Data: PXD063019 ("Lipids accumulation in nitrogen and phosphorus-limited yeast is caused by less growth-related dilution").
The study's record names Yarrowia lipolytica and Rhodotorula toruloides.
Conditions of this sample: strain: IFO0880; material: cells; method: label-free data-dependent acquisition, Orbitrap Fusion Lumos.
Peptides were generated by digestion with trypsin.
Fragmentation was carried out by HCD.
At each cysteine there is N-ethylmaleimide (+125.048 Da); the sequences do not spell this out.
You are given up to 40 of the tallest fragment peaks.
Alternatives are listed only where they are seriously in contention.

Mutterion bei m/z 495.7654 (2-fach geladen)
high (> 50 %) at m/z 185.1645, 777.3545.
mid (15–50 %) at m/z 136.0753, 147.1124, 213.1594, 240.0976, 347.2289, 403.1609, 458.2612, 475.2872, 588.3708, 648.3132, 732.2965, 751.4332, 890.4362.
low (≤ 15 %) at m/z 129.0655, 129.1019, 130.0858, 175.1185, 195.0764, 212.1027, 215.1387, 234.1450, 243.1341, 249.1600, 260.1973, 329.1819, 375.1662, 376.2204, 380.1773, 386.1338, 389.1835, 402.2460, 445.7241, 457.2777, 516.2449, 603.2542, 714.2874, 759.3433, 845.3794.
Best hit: [Glu->pyro-Glu]-EQYLQSIK (likely, 75%)
Interpreted peaks:
129.10 y1-H2O
130.09 y1-NH3
136.08 imm. Y
147.11 y1
212.10 a2
240.10 b2
260.20 y2
329.18 internal-LQS
347.23 y3
375.17 a3
376.22 y6++
386.13 b3-NH3
403.16 b3
457.28 y4-H2O
458.26 y4-NH3
475.29 y4
516.24 b4
588.37 y5
751.43 y6